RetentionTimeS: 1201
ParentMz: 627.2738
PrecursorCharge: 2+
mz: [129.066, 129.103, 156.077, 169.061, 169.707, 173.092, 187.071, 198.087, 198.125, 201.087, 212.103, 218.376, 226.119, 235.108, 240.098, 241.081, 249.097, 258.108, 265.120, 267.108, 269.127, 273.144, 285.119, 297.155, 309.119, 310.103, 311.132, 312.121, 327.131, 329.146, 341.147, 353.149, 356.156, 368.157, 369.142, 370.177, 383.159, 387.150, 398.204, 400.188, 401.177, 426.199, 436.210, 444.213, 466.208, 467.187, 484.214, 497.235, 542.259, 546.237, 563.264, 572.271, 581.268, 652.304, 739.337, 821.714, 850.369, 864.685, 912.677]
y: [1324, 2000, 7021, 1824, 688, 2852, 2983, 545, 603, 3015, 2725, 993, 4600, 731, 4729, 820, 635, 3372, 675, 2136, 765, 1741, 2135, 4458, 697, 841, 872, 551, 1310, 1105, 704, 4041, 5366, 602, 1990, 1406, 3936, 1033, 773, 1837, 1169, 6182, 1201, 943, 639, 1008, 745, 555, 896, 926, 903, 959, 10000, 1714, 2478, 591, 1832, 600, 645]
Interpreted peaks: 156.077 is y1; 285.119 is y2; 356.156 is y3; 484.214 is y4; 581.268 is y5; 652.304 is y6; 739.337 is y7; 187.071 is b2; 258.108 is b3; 387.150 is b4; 267.108 is y2-H2O; 466.208 is y4-H2O; 467.187 is y4-NH3; 850.369 is y8-NH3; 169.061 is b2-H2O; 240.098 is b3-H2O; 369.142 is b4-H2O; 129.066 is internal-GA; 173.092 is internal-AE-CO; 198.125 is internal-PQ-CO; 201.087 is internal-AE; 226.119 is internal-PQ; 297.155 is internal-APQ; 311.132 is internal-AEQ-H2O; 329.146 is internal-AEQ; 426.199 is internal-PQAE
Potential peptides:
  EGAEQSAPQAEH [99%]
Mods: none; Monoisotopic mass: 1252.5320 Da; Mass error: +0.8 ppm; Explained intensity: 66%; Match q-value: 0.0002; From protein: Uncharacterized protein (AFUA_1G13670, E9R0F1); Location: 177-188; Order not fixed by the main ion series: E1-G2

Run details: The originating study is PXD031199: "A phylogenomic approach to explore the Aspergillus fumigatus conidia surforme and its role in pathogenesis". Experimental condition: material: conidial surface peptides (trypsin shaving); medium: potato dextrose agar. The peptides result from digestion with trypsin. Source instrument: Q Exactive HF.